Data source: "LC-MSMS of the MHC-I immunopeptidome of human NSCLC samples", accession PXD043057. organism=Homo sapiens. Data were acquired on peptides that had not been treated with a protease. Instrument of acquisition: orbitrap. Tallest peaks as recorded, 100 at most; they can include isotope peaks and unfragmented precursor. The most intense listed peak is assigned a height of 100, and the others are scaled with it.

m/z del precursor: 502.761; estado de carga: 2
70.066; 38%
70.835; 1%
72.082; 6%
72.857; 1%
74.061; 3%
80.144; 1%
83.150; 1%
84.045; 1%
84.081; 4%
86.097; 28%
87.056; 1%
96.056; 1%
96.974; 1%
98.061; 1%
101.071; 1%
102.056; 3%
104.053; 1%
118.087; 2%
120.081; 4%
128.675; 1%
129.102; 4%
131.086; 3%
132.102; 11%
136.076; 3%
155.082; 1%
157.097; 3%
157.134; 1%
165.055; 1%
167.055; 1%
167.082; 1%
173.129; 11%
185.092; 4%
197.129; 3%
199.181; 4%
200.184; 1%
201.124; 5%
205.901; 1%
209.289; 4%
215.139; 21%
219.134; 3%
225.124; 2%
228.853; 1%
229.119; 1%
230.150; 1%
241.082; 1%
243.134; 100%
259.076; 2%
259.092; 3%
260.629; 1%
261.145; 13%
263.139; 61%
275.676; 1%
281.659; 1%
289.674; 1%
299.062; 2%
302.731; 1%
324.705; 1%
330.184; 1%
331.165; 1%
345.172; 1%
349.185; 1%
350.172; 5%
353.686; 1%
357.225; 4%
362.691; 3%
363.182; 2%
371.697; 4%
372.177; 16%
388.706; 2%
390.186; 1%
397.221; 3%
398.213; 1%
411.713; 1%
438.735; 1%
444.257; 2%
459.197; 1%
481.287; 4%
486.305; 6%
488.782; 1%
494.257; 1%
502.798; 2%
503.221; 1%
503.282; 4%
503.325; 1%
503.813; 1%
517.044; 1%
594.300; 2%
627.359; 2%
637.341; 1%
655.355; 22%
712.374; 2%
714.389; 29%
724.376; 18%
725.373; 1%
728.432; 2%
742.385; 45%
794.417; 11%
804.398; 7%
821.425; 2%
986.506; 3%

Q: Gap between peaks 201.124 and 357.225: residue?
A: Here the gap is 156.101, a match for arginine (R) with its residue mass of 156.101.

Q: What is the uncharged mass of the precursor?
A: Multiplying (m/z − 1.00728) by 2 gives a neutral mass of 1003.507 Da.

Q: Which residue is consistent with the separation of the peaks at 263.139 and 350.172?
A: Spacing 87.033 -> serine (S), residue mass 87.032.

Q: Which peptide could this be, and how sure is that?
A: {"TVRSPNSPF": "secure"}

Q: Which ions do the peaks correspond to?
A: {"70.07": "immonium P", "72.08": "immonium V", "74.06": "a1", "87.06": "immonium N", "120.08": "immonium F", "157.10": "int SP-CO", "167.08": "int SP-H2O", "173.13": "a2", "185.09": "int SP", "201.12": "b2", "263.14": "y2", "350.17": "y3", "357.23": "b3", "362.69": "b7-H2O^2", "363.18": "b7-NH3^2", "371.70": "b7^2", "411.71": "b8-NH3^2", "444.26": "b4", "627.36": "a6", "637.34": "b6-H2O", "655.36": "b6", "714.39": "a7", "724.38": "b7-H2O", "725.37": "b7-H2O+i", "742.39": "b7", "804.40": "y7", "821.43": "b8-H2O"}